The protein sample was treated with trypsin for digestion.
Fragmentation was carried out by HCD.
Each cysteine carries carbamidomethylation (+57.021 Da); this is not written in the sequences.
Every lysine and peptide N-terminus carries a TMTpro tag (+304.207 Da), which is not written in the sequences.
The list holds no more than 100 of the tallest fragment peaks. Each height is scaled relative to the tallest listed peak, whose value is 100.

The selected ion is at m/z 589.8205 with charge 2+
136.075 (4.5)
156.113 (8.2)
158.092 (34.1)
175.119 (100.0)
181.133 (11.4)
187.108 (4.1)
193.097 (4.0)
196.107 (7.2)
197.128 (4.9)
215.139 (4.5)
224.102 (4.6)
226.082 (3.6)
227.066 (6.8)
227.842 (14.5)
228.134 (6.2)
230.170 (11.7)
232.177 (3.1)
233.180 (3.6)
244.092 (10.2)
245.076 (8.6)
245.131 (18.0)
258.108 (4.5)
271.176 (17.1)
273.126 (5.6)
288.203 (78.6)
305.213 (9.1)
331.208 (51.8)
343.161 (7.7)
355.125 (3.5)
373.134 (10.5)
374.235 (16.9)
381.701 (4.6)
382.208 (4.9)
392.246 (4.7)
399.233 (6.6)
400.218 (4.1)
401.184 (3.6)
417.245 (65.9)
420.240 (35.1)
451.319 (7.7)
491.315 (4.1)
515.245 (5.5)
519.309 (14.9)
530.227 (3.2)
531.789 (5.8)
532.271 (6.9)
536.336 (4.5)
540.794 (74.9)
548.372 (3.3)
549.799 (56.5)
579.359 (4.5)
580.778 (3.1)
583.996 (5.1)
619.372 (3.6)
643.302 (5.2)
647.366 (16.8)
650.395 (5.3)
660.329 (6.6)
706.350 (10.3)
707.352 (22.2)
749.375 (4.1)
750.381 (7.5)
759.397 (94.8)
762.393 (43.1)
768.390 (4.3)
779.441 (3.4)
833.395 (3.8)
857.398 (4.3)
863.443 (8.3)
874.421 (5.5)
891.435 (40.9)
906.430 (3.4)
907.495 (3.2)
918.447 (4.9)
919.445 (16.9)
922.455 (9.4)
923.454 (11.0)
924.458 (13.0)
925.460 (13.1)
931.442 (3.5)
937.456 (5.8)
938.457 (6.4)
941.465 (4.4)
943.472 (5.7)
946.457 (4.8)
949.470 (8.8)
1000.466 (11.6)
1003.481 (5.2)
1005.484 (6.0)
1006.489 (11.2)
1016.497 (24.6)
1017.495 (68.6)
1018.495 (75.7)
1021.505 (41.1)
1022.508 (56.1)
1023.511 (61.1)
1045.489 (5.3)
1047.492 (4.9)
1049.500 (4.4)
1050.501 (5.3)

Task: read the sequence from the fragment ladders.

Precursor m/z 589.8205, charge 2+, neutral mass 1177.626 Da.

y ions: C-terminus first, starting mass water plus a proton (19.018):
y1 175.119: +156.101 = R
y2 288.203: +113.084 = L/I
y3 417.245: +129.042 = E
y4 532.271: +115.026 = D
y5 660.329: +128.058 = Q
y6 759.397: +99.068 = V
Step from the last y ion to MH+: 419.24 = D with the terminal +304.21

Series: b; read from: N-terminus; start: a proton (1.007):
b1 420.240: +419.233 = D with the terminal +304.21
b2 519.309: +99.069 = V
b3 647.366: +128.057 = Q
b4 762.393: +115.027 = D
b5 891.435: +129.042 = E
Delta (MH+ - H2O - last b): 269.19 = a gap consistent with L/I + R

The matching peptide is DVQDELR; 1177.626 Da is its calculated mass. These steps cannot tell L from I.

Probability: 99%
Peaks accounted for: y1-NH3+ = 158.092 | y1+ = 175.119 | y2-NH3+ = 271.176 | y2+ = 288.203 | whole tag = 305.213 | int. VQD = 343.161 | int. QDE-H2O = 355.125 | int. QDE = 373.134 | a1+ = 392.246 | y3-H2O+ = 399.233 | y3-NH3+ = 400.218 | y3+ = 417.245 | b1+ = 420.240 | a2+ = 491.315 | y4-NH3+ = 515.245 | b2+ = 519.309 | y4+ = 532.271 | a3+ = 619.372 | y5-NH3+ = 643.302 | b3+ = 647.366 | y5+ = 660.329 | y6+ = 759.397 | b4+ = 762.393 | a5+ = 863.443 | b5+ = 891.435